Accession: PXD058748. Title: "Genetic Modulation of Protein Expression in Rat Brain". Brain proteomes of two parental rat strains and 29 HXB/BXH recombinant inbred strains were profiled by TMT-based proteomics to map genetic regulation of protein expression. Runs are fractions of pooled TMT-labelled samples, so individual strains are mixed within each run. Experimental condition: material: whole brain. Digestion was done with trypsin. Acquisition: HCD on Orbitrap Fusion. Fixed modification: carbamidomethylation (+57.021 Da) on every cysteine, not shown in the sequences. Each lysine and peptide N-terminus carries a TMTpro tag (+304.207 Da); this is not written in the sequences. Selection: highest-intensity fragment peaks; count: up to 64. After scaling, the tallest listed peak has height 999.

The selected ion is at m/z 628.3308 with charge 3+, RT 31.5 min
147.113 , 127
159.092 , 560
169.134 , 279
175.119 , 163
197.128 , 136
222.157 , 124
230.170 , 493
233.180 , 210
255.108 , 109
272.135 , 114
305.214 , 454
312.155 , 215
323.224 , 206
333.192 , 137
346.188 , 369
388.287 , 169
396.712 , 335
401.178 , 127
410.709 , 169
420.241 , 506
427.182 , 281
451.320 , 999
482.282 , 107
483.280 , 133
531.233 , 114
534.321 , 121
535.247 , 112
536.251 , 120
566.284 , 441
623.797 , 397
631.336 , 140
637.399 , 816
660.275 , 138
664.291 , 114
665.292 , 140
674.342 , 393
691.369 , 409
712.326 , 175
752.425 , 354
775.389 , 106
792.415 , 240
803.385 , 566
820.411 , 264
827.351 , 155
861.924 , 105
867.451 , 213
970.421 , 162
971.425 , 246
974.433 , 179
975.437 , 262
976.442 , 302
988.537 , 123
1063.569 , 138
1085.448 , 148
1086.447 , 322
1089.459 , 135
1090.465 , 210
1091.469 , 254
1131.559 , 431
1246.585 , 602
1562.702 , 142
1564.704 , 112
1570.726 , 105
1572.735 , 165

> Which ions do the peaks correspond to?
* 451.320 = y1
* 637.399 = y2
* 752.425 = y3
* 867.451 = y4
* 1063.569 = y6
* 420.241 = b1
* 691.369 = b3
* 346.188 = b3^2
* 820.411 = b4
* 410.709 = b4^2
* 1131.559 = b7
* 566.284 = b7^2
* 1246.585 = b8
* 623.797 = b8^2
* 674.342 = b3-NH3
* 803.385 = b4-NH3
* 792.415 = a4
* 169.134 = PV-CO internal
* 197.128 = PV internal
* 272.135 = RD internal
* 312.155 = PVD internal
* 401.178 = RDE internal
* 427.182 = PVDD internal
* 159.092 = immonium W
* 305.214 = cleaved tag

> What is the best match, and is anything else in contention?
DRDEPVDDWK (99%)

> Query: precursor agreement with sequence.
The m/z should be 628.3312 in theory, so the error is -0.6 ppm.

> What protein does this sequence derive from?
F-box only protein 6 (Fbxo6, Q923V4), residues 58 to 67.

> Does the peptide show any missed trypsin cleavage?
1, located after R2.